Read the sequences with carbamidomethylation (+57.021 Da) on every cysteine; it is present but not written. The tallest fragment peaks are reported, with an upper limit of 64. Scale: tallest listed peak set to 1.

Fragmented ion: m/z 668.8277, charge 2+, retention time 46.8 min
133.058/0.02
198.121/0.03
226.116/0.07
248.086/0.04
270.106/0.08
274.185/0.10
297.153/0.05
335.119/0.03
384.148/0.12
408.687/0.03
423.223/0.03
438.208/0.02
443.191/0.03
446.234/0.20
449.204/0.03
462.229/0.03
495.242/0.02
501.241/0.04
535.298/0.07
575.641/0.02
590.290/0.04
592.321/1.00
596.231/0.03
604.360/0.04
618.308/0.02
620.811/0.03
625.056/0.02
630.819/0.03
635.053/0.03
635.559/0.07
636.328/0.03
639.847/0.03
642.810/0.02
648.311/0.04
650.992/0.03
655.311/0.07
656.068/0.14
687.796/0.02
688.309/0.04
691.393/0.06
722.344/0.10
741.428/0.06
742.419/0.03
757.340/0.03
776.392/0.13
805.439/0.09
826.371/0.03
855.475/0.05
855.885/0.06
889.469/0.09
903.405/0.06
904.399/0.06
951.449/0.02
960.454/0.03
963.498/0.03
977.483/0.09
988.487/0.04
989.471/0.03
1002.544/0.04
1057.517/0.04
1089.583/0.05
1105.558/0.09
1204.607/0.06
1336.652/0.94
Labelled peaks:
248.086: y2 +DN
335.119: y3 +S
596.231: y5 +NF
741.428: b7
855.475: b8 +N
1002.544: b9 +F
1089.583: b10 +S
1204.607: b11 +D
226.116: b2-NH3
1336.652: parent
Suggested sequence: KNINTGINFSDN (0.70)

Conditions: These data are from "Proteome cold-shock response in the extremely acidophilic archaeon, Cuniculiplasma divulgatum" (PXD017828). The sample was taken from Cuniculiplasma divulgatum. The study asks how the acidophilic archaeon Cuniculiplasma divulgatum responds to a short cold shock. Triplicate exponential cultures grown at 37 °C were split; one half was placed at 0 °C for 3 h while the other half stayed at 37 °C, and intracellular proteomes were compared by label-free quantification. Sample details: strain: S5 (JCM 30642T); material: cells; medium: modified DSMZ medium 88. The protease here was trypsin.